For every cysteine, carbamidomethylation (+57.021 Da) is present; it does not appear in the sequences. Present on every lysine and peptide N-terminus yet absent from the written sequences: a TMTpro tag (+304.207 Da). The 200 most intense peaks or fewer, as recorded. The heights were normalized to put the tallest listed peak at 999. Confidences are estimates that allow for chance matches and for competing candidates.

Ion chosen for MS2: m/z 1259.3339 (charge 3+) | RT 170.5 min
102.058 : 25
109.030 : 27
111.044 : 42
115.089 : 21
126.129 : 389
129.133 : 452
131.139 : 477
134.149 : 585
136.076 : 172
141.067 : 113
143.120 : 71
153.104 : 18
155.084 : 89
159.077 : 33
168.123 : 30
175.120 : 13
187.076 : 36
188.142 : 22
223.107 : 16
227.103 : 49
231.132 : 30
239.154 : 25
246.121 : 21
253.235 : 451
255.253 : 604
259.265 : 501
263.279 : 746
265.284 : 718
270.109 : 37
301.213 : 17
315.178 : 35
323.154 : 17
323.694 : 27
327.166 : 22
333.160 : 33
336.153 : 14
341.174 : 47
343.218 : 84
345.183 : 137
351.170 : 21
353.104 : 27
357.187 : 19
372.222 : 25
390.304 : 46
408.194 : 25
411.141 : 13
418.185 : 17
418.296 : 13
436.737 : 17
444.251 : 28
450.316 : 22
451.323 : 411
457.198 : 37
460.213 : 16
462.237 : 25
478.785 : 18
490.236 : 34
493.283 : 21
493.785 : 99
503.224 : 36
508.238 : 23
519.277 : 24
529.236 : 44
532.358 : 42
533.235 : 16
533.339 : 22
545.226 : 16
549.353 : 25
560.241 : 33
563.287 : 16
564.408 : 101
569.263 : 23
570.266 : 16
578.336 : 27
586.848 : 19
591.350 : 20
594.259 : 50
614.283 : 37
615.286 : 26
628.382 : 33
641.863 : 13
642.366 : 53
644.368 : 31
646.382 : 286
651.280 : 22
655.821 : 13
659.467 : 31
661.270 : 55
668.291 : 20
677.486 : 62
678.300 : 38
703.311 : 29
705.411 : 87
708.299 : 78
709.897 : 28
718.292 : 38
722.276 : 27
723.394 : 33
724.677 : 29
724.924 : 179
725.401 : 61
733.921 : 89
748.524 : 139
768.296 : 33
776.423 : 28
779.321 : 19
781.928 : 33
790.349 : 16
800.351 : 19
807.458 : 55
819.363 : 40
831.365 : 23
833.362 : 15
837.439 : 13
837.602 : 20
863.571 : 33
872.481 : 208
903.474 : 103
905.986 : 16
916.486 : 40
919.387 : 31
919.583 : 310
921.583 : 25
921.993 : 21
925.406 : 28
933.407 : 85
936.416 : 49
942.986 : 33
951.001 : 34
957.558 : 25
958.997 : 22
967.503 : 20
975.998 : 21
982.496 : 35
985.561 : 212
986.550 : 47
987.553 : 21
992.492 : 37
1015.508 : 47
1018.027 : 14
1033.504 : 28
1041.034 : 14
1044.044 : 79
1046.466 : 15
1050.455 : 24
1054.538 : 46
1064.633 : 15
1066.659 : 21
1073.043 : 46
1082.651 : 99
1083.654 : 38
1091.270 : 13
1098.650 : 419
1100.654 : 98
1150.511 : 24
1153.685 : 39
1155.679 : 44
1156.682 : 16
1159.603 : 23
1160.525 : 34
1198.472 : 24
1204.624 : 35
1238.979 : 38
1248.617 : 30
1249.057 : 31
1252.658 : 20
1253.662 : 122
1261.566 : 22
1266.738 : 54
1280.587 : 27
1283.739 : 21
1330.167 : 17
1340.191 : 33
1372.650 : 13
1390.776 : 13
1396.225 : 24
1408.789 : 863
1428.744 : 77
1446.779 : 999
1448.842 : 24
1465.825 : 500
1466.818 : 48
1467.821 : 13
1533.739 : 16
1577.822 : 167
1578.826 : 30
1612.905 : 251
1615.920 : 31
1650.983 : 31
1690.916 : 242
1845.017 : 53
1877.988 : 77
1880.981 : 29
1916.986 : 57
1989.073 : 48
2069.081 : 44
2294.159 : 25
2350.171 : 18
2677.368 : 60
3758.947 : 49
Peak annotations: 126.129 tag reporter, 129.133 tag reporter, 131.139 tag reporter, 134.149 tag reporter, 136.076 immonium Y, 141.067 int. GT-H2O, 159.077 int. GT, 227.103 int. PE, 327.166 int. PGTA, 336.153 int. TAY, 390.304 a1+, 408.194 int. YMI, 418.296 b1+, 451.323 y1+, 462.237 int. LGQY, 564.408 y2+, 628.382 b3-H2O+, 646.382 b3+, 677.486 y3+, 748.524 y4+, 872.481 b5+, 919.583 y6+, 921.993 y15++, 985.561 b6+, 1082.651 y7+, 1083.654 y7+ M+1, 1098.650 b7+, 1153.685 y8+, 1155.679 b8+, 1156.682 b8+ M+1, 1253.662 precursor-NH3+++, 1283.739 b9+, 1390.776 y11-H2O+, 1396.225 y24++, 1408.789 y11+, 1446.779 b10+, 1465.825 y12+, 1466.818 y12+ M+1, 1467.821 y12+ M+2, 1577.822 b11+, 1578.826 b11+ M+1, 1612.905 y13+, 1690.916 b12+, 1916.986 b15-NH3+, 2069.081 y18-NH3+, 2294.159 b18-NH3+, 2350.171 b19-H2O+
Best hit: INNPELLGQYMIDAGTEFGPGTAYGNALIK
Confidence: confident
Other contenders: none close
Formula: C158[13C]14H269N37[15N]4O51S
Calculated mass: 3774.9788 Da
Error: +0.3 ppm
Bond coverage: 21 of 29
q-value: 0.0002

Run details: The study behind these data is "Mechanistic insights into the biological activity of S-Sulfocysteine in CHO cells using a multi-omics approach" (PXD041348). This sample is of Cricetulus griseus origin. The sample: run type: fraction series; strain: CHO-K1 GS; material: cells; extract: tryptic peptides, high pH reversed-phase fraction; fraction: fraction 3. Protease used: trypsin. MS/MS acquired on timsTOF Pro.